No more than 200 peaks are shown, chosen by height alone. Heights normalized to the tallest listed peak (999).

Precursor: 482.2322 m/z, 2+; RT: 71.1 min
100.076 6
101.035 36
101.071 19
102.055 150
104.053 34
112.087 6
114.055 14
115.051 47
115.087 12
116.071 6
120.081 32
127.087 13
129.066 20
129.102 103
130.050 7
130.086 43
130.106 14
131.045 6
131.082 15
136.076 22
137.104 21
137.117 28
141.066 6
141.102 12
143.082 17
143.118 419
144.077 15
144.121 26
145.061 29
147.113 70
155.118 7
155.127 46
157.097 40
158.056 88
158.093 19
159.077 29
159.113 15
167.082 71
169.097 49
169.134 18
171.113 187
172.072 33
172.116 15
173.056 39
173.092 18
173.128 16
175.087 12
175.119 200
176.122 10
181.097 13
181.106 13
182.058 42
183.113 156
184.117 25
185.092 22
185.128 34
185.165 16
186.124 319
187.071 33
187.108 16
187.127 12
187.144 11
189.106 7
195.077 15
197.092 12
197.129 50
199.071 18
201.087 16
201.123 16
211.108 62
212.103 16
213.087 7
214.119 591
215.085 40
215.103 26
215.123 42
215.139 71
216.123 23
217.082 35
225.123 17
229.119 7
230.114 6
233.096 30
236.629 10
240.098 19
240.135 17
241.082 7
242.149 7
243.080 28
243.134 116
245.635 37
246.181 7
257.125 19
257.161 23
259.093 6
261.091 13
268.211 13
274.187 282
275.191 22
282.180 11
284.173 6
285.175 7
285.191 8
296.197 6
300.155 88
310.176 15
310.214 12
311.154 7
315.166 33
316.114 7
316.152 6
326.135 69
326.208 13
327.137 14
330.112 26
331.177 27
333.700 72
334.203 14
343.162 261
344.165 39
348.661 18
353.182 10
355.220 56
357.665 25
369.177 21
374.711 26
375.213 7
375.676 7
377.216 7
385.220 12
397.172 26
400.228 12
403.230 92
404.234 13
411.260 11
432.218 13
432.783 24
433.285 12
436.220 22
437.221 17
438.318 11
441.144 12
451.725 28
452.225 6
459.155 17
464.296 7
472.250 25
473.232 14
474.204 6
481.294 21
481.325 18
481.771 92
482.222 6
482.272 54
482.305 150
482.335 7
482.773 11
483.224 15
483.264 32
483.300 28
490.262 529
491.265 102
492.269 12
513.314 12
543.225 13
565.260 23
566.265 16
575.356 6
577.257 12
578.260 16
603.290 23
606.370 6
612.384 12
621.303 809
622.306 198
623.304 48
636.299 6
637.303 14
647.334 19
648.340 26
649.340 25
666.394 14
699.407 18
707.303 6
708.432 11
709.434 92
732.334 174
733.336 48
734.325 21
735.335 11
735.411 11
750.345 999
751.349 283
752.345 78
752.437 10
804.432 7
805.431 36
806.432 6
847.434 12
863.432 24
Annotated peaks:
175.12	y1
274.19	y2
403.23	y3
490.26	y4
245.64	y4(2+)
621.30	y5
311.15	y5(2+)
750.35	y6
375.68	y6(2+)
863.43	y7
432.22	y7(2+)
101.04	b1
214.12	b2
343.16	b3
474.20	b4
158.09	y1-NH3
257.16	y2-NH3
385.22	y3-H2O
472.25	y4-H2O
236.63	y4-H2O(2+)
603.29	y5-H2O
732.33	y6-H2O
543.23	b5-H2O
186.12	a2
315.17	a3
473.23	precursor-H2O(2+)
199.07	internal SE-H2O
201.12	internal EV-CO
211.11	internal EV-H2O
215.14	internal IE-CO
217.08	internal SE
225.12	internal IE-H2O
229.12	internal EV
233.10	internal EM-CO
243.08	internal EM-H2O
243.13	internal IE
261.09	internal EM
316.15	internal SEV
102.06	imm. E
104.05	imm. M
112.09	imm. R-NH3
176.12	y1 iso1
187.13	a2 iso1
215.12	b2 iso1
275.19	y2 iso1
344.17	b3 iso1
404.23	y3 iso1
491.27	y4 iso1
492.27	y4 iso2
622.31	y5 iso1
623.30	y5 iso2
733.34	y6-H2O iso1
751.35	y6 iso1
752.35	y6 iso2
Leading candidate: [Carbamyl]-GIEMSEVR (confidence 99%)
Modifications: carbamylation on the N-terminus
Calculated monoisotopic mass: 962.4491 Da
Intensity explained: 60%
Backbone bonds with an ion: 7 of 7
Species: Homo sapiens
Order not fixed by the main ion series: none

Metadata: The biological material was derived from Homo sapiens. Digested with trypsin. Precursor fragmentation: HCD.